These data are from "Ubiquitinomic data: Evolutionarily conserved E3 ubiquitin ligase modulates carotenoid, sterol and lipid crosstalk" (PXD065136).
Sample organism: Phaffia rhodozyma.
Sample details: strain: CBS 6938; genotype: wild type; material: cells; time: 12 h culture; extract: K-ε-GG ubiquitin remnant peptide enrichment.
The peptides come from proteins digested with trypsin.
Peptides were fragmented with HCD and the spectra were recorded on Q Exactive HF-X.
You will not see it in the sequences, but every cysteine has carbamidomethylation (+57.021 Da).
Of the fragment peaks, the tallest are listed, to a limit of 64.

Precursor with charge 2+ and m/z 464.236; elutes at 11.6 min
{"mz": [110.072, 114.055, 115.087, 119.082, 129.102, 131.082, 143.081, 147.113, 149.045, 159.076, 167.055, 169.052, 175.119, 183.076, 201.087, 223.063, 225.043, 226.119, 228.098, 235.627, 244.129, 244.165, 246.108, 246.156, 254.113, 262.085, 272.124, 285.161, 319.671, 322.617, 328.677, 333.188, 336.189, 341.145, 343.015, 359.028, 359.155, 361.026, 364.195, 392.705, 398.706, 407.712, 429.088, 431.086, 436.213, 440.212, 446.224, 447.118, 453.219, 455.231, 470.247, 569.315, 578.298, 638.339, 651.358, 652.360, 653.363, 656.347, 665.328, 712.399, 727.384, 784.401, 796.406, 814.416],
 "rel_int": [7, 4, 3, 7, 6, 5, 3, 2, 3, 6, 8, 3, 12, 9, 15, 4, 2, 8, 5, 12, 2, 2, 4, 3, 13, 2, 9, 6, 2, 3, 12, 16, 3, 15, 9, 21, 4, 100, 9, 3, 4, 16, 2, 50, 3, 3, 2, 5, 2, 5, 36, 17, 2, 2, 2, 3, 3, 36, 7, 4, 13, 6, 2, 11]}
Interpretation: (ac)-ASASVHSAR (almost certain, 99%)
Modifications: acetylation on the N-terminus; Monoisotopic mass: 926.4570 Da; Share of listed intensity explained: 53%; Bonds covered: 8 of 8; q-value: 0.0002; Protein's organism: Phaffia rhodozyma; Precursor neutral mass: 926.457 Da
Identified fragments: 175.119: y_1, 246.156: y_2, 333.188: y_3, 470.247: y_4, 235.627: y_4^2, 569.315: y_5, 285.161: y_5^2, 656.347: y_6, 328.677: y_6^2, 727.384: y_7, 364.195: y_7^2, 814.416: y_8, 407.712: y_8^2, 114.055: b_1, 201.087: b_2, 272.124: b_3, 359.155: b_4, 453.219: y_4-NH3, 638.339: y_6-H2O, 319.671: y_6-H2O^2, 796.406: y_8-H2O, 398.706: y_8-H2O^2, 183.076: b_2-H2O, 254.113: b_3-H2O, 341.145: b_4-H2O, 440.212: b_5-H2O, 244.129: a_3, 455.231: parent-H2O^2, 131.082: int SA-CO, 159.076: int SA, 228.098: int SAS-H2O, 246.108: int SAS, 110.072: immonium H